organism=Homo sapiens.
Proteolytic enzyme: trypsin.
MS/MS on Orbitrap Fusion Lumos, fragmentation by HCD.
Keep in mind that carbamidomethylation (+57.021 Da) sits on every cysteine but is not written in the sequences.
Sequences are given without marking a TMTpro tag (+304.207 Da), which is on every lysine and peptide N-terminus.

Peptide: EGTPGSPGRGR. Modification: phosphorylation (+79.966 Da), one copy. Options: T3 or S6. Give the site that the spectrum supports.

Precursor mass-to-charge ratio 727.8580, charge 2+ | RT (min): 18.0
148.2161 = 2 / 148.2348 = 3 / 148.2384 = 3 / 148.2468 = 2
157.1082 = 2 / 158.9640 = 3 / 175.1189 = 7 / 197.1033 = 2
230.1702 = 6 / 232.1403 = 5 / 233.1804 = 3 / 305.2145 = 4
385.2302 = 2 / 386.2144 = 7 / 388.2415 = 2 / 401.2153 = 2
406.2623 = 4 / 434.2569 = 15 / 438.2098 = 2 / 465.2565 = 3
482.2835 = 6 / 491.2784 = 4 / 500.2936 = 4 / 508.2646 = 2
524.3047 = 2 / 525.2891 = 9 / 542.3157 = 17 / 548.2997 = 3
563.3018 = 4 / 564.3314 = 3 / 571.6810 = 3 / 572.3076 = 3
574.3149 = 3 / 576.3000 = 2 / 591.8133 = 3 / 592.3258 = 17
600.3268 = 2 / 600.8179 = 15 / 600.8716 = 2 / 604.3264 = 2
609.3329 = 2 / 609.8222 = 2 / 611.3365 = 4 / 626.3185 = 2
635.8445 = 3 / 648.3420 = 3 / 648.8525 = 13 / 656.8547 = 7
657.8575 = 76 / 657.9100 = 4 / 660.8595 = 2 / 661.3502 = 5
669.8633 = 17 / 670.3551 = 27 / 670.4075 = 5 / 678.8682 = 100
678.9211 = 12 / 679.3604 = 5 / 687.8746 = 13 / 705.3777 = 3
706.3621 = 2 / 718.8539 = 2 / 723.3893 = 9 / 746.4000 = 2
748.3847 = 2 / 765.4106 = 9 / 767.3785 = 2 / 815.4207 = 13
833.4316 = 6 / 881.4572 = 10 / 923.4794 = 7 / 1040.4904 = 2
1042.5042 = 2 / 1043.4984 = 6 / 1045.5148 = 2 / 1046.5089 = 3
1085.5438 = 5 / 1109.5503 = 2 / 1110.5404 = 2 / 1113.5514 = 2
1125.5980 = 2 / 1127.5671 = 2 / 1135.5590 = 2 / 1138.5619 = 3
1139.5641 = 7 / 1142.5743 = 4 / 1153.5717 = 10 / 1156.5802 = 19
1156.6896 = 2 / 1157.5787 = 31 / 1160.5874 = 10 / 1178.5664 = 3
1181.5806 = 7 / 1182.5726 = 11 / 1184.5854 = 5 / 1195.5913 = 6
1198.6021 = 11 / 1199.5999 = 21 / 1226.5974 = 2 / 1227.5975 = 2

Localization to S6 is in line with b3 at 592.3258 and b5 at 746.4000; localization to T3 is not. Site: S6. Peptide: EGTPGS(+79.97)PGRGR.

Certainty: 99%
Fragment assignments: 175.1189 is y1 | 232.1403 is y2 | 388.2415 is y3 | 542.3157 is y5 | 434.2569 is b1 | 491.2784 is b2 | 592.3258 is b3 | 746.4000 is b5 | 157.1082 is y1-H2O | 525.2891 is y5-NH3 | 611.3365 is y6-H3PO4 | 765.4106 is y8-H3PO4 | 923.4794 is y10-H3PO4 | 574.3149 is b3-H2O | 815.4207 is b6-H3PO4 | 1125.5980 is b9-H3PO4 | 563.3018 is b9-H3PO4²⁺ | 591.8133 is b10-H3PO4²⁺ | 406.2623 is a1 | 564.3314 is a3 | 678.8682 is parent-H3PO4²⁺ | 718.8539 is parent-H2O²⁺ | 305.2145 is cleaved tag